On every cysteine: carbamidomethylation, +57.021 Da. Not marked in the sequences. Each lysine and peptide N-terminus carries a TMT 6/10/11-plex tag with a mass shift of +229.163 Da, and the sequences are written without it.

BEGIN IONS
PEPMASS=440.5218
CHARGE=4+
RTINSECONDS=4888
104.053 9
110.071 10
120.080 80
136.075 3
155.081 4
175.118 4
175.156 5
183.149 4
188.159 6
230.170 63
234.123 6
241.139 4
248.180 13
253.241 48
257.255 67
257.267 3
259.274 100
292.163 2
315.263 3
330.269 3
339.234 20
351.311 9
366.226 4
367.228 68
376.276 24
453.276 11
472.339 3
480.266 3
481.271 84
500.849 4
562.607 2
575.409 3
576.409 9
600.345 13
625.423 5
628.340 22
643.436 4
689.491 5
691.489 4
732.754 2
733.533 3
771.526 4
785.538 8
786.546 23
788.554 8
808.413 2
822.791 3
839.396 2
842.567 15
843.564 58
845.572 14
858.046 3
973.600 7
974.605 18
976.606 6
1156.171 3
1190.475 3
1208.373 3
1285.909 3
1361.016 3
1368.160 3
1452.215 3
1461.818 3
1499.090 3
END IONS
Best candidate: HNFMGPLKK [confident]
Formula: C73[13C]12H138N17[15N]3O17S
Monoisotopic mass: 1758.0583 Da
Matched intensity: 45%
Bonds covered: 7 of 8
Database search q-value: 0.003
Source protein: Large subunit ribosomal protein L3e (MGAL_10B086701, A0A8B6D622)
Neutral mass: 1758.058 Da
Residues the ladder does not order: P6-L7
Fragment ions: 104.053 immonium M, 110.071 immonium H, 120.080 immonium F, 230.170 whole tag, 241.139 b2++, 339.234 a1, 367.228 b1, 376.276 y1, 453.276 a2, 472.339 y4++, 481.271 b2, 500.849 y5++, 600.345 a3, 625.423 GPLK internal, 628.340 b3, 733.533 y2

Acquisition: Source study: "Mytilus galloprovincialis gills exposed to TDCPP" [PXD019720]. The sample was taken from Mytilus galloprovincialis. Sample conditions: run type: fraction series; material: gills; mixed conditions: control, solvent control (acetone) and TDCPP 10 µg/L at 7 and 28 days; extract: high pH reversed-phase peptide fraction; fraction: fraction 8. Cleavage enzyme: trypsin. Analysis was carried out on LTQ Orbitrap Elite.